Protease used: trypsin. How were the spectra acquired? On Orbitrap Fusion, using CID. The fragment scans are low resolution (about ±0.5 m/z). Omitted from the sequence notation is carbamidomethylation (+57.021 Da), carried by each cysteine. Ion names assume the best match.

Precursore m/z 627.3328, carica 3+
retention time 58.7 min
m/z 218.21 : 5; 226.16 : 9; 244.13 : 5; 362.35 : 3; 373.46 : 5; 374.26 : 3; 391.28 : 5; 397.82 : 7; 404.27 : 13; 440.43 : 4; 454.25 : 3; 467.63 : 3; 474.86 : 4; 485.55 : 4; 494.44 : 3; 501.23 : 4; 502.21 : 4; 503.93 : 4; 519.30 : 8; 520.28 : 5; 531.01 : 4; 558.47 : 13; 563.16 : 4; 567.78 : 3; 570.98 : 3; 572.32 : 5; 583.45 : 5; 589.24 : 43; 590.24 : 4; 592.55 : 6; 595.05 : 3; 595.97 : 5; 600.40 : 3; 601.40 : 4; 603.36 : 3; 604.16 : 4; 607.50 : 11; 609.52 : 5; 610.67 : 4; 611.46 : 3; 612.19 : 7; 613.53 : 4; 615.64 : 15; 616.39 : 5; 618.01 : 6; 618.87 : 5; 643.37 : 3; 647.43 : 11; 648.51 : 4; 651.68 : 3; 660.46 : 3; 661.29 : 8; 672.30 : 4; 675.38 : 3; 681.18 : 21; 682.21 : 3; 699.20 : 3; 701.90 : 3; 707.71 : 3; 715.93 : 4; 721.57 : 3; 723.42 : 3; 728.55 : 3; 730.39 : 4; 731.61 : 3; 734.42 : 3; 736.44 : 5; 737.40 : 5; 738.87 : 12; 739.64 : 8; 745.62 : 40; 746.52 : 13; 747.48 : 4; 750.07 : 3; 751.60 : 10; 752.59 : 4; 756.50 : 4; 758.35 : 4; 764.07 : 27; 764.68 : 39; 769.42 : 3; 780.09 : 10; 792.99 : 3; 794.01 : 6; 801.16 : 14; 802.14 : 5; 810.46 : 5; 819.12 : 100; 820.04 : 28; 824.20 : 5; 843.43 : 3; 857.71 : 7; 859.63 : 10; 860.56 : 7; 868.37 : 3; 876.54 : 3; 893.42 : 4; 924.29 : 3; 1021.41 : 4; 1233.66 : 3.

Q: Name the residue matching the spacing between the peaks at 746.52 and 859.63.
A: Delta = 113.11; match: leucine or isoleucine (L/I) (residue mass 113.08).

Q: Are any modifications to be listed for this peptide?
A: No modification to report.

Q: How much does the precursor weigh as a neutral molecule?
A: 1878.977 Da, where the mass equals 3 times (m/z − 1.00728).

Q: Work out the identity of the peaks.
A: 404.27 = y4, 519.30 = y5, 647.43 = y6, 746.52 = y7, 859.63 = y8, 494.44 = y9++, 558.47 = y11++, 681.18 = y13++, 745.62 = y14++, 819.12 = y15++, 589.24 = y16+++, 244.13 = b2, 391.28 = b3, 893.42 = b8, 1021.41 = b9, 567.78 = b10++, 1233.66 = b11, 738.87 = b13++, 226.16 = b2-H2O, 648.51 = y6 isotope, 747.48 = y7 isotope, 860.56 = y8 isotope

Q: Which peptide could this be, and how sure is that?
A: DKFENMGAQLVKDVASK
Estimated probability: 99%
Alternatives: nothing close

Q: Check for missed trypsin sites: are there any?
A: Count: 2. Location: after K2 and K12.

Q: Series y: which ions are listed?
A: y4, y5, y6, y7, y8, y9, y11, y13, y14, y15 and y16.

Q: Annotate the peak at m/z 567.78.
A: m/z 567.78 corresponds to b10++, i.e. the first 10 residues (DKFENMGAQL), charge 2+.

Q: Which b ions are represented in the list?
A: b2, b3, b8, b9, b10, b11 and b13.